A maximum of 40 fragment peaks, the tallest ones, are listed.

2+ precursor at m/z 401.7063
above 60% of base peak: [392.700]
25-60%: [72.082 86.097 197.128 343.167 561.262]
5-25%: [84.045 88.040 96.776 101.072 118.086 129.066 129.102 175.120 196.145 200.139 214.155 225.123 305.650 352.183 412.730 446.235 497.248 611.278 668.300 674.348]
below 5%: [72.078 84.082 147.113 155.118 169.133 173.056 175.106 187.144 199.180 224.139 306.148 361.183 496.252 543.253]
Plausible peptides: {"QIDRDGV": 0.98}
Modified residues: none
Molecular formula: C32H55N11O13
Calculated monoisotopic mass: 801.3981 Da
Precursor error: -0.0 ppm
Bonds covered: 5 of 6
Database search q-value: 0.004
Residues whose order the peaks leave open: R4-D5
Peak identities:
  118.086 y1
  175.106 y2
  446.235 y4
  561.262 y5
  674.348 y6
  343.167 b6^2
  543.253 y5-H2O
  224.139 b2-H2O
  225.123 b2-NH3
  496.252 b4-NH3
  611.278 b5-NH3
  305.650 b5-H2O^2
  668.300 b6-NH3
  101.072 a1
  214.155 a2
  392.700 precursor-H2O^2
  173.056 internal DG
  72.082 V immonium
  84.045 Q-NH3 immonium
  86.097 L/I immonium
  88.040 D immonium

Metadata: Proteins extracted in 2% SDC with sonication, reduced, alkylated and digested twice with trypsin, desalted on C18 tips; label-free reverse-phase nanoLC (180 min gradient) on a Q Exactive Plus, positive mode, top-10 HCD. Sample conditions: organism: Synechococcus; treatment: cyanophage infection. For digestion, trypsin was used. For these spectra the fragmentation method was HCD.